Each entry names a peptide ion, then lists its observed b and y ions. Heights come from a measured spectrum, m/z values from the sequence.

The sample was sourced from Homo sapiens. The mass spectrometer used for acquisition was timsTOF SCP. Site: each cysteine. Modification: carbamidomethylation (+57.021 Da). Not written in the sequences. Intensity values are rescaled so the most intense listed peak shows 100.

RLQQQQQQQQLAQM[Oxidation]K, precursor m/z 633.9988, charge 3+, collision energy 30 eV
263.658 44 b4++
294.148 61 y2
327.688 57 b5++
391.717 37 b6++
398.251 36 b3
422.207 46 y3
455.746 66 b7++
493.244 100 y4
519.776 39 b8++
526.310 45 b4
583.805 40 b9++
606.328 36 y5
647.834 49 b10++
654.368 14 b5
734.387 42 y6
782.427 41 b6
862.445 53 y7
910.485 42 b7
990.504 22 y8
1038.544 54 b8

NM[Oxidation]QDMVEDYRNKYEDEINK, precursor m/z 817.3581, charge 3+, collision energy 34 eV
262.086 97 b2
390.144 25 b3
503.282 35 y4
505.171 6 b4
636.212 38 b5
649.761 71 b10++
858.397 42 y13++
907.931 60 y14++
910.415 100 y7
916.883 82 b14++
974.396 56 b15++
979.350 54 b8
1030.965 47 y16++
1094.994 35 y17++
1168.512 6 y18++

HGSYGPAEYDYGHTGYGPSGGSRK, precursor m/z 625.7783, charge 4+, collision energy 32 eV
252.648 48 y5++
282.120 22 b3
300.132 65 b6++
303.214 45 y2
335.651 48 b7++
344.690 44 y7++
373.201 39 y8++
400.172 41 b8++
445.183 37 b4
447.267 34 y4
481.704 64 b9++
483.244 36 y10++
502.204 100 b5
504.289 41 y5
533.767 40 y11++
591.321 86 y6
602.297 57 y12++
630.808 41 y13++
670.294 47 b7
688.374 38 y7
712.339 57 y14++
745.395 30 y8
769.853 73 y15++
796.824 33 b15++
799.337 34 b8
851.384 43 y16++
908.458 22 y9
915.906 38 y17++
951.424 67 y18++
962.400 4 b9
965.480 28 y10
998.908 44 b19++
1028.461 45 y20++
1066.528 37 y11
1077.427 11 b10
1240.491 27 b11
1260.608 33 y13

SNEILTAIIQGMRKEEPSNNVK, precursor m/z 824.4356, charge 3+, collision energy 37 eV
202.082 38 b2
331.125 100 b3
444.209 26 b4
557.293 4 b5
658.341 25 b6
694.851 9 y12++
729.378 36 b7
787.394 51 y7
815.422 29 y14++
871.965 67 y15++
907.477 47 b16++
907.483 40 y16++
955.546 35 b9
958.007 31 y17++
1014.549 43 y18++
1071.091 30 y19++
1271.666 4 b12

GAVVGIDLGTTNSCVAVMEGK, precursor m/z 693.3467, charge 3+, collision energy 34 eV
333.177 52 y3
384.224 43 b5
447.215 81 y8++
464.217 34 y4
490.731 100 y9++
497.308 58 b6
563.286 27 y5
612.335 45 b7
634.323 59 y6
733.391 62 y7
876.419 52 y17++
975.487 76 y19++

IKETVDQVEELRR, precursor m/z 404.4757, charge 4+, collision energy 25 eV
287.177 25 y4++
351.698 100 y5++
371.229 31 b3
401.233 78 y6++
444.304 26 y3
457.253 34 b8++
465.262 38 y7++
472.277 35 b4
522.775 36 y8++
571.345 25 b5
573.347 19 y4
686.372 37 b6
687.355 33 y11++

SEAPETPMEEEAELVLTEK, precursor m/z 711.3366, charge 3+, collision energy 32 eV
589.356 70 y5
615.262 23 b6
702.440 74 y6
831.482 46 y7
843.355 100 b8
1031.562 76 y9

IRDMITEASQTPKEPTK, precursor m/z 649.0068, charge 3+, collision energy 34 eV
345.213 70 y3
350.205 5 y6++
385.219 37 b3
430.221 71 b7++
464.759 67 y8++
465.739 38 b8++
474.256 59 y4
508.275 36 y9++
509.255 70 b9++
516.260 90 b4
543.793 63 y10++
573.285 93 b10++
602.351 37 y5
608.314 48 y11++
623.808 73 b11++
629.344 83 b5
672.335 60 b12++
699.404 57 y6
730.392 85 b6
780.901 77 y14++
800.451 30 y7
800.904 100 b14++
849.430 64 b15++
859.434 49 b7
899.954 57 b16++
916.465 37 y16++
928.510 49 y8
930.471 52 b8
1015.542 32 y9
1017.503 35 b9
1086.579 45 y10
1246.610 25 b11

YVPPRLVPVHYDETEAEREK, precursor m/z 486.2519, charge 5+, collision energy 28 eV
413.253 63 b7++
431.717 90 y7++
432.257 57 y3
496.238 100 y8++
561.299 51 y4
632.336 73 y5
635.283 56 y10++
761.379 54 y6
862.427 62 y7
991.469 58 y8
1106.496 44 y9
1269.559 64 y10

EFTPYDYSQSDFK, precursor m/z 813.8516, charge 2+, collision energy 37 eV
277.118 71 b2
294.181 58 y2
378.166 92 b3
409.208 100 y3
496.240 77 y4
624.299 39 y5
638.282 42 b5
711.331 75 y6
753.309 40 b6
874.394 50 y7
989.421 72 y8
1152.484 55 y9
1249.537 39 y10
1350.585 52 y11
1480.590 47 b12

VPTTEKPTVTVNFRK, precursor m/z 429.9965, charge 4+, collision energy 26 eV
303.214 56 y2
432.259 85 y7++
450.282 88 y3
528.266 54 b5
531.309 100 y9++
564.325 7 y4
577.327 56 b11++
663.394 52 y5
764.441 78 y6
854.462 44 b8
863.510 28 y7
1061.610 53 y9